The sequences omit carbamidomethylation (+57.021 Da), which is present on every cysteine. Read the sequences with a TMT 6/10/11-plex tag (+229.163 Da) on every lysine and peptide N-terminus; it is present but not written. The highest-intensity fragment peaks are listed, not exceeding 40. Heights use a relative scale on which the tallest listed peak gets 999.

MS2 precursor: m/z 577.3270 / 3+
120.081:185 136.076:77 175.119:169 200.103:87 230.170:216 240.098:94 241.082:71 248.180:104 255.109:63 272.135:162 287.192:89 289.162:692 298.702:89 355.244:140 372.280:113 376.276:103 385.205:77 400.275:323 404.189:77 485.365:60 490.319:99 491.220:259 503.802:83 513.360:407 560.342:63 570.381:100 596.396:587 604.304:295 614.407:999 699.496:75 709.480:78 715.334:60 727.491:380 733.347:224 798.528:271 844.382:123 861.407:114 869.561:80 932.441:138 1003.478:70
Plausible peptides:
1. GLITIAAQELSDNR (0.99)
Modified residues: only the fixed ones
Error: +1.1 ppm
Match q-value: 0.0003
Protein: Copine-2 (CPNE2, Q96FN4)
Location: 142-155
Species: Homo sapiens
Neutral mass: 1728.959 Da
Fragment assignments:
m/z 175.119: y1
m/z 200.103: AQ internal
m/z 230.170: whole tag
m/z 272.135: y2-NH3
m/z 287.192: b1
m/z 289.162: y2
m/z 372.280: a2
m/z 400.275: b2
m/z 404.189: y3
m/z 485.365: a3
m/z 491.220: y4
m/z 513.360: b3
m/z 596.396: b4-H2O
m/z 604.304: y5
m/z 614.407: b4
m/z 699.496: a5
m/z 709.480: b5-H2O
m/z 715.334: y6-H2O
m/z 727.491: b5
m/z 733.347: y6
m/z 798.528: b6
m/z 844.382: y7-NH3
m/z 861.407: y7
m/z 869.561: b7
m/z 932.441: y8
m/z 1003.478: y9

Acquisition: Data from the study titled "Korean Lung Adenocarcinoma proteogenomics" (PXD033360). organism=Homo sapiens. Sample details: material: lung tissue; clinical group: never-smoker lung adenocarcinoma without EGFR or ALK alteration; extract: tryptic peptides, high-pH reversed-phase fraction, global proteome; fraction: 8. enzyme=trypsin. Data were collected with HCD fragmentation on Q Exactive.